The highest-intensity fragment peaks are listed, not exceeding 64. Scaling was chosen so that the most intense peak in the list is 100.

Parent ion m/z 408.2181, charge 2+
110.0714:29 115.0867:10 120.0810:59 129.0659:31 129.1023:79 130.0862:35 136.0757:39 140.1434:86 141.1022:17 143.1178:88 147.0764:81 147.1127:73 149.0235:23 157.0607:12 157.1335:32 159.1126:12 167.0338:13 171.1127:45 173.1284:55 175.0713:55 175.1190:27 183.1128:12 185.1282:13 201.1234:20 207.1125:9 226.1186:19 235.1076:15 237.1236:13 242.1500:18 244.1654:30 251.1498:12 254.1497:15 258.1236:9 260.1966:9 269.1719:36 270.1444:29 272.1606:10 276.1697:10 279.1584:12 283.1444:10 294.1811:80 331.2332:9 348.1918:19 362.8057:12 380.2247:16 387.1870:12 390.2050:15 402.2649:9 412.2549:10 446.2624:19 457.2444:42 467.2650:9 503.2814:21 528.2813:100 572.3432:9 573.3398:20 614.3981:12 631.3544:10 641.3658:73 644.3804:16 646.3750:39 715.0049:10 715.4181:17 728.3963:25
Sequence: SSLAYFK
Estimated probability: 0.99
Modifications: none
Chemical formula: C39H58N8O11
Calculated mass: 814.4225 Da
Error: -1.1 ppm
Share of listed intensity explained: 46%
Bond coverage: 6 of 6
Protein: p-loop containing nucleoside triphosphate hydrolase protein (A0A0F7SIL6)
Taxon: Phaffia rhodozyma
Marked peaks:
120.0810,immonium F
129.1023,y1-H2O
130.0862,y1-NH3
136.0757,immonium Y
147.0764,a2
147.1127,y1
157.0607,b2-H2O
175.0713,b2
254.1497,int(SLA-H2O)
270.1444,b3-H2O
272.1606,int(SLA)
276.1697,y2-H2O
294.1811,y2
348.1918,int(LAY)
457.2444,y3
528.2813,y4
641.3658,y5
728.3963,y6

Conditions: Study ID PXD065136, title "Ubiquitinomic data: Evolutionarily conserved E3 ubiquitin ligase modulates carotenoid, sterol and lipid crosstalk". Sample source (organism): Phaffia rhodozyma. Conditions of this sample: strain: CBS 6938; genotype: wild type; material: cells; time: 12 h culture; extract: K-ε-GG ubiquitin remnant peptide enrichment. The proteins had been digested by trypsin. How were the spectra acquired? On Q Exactive HF-X, using HCD.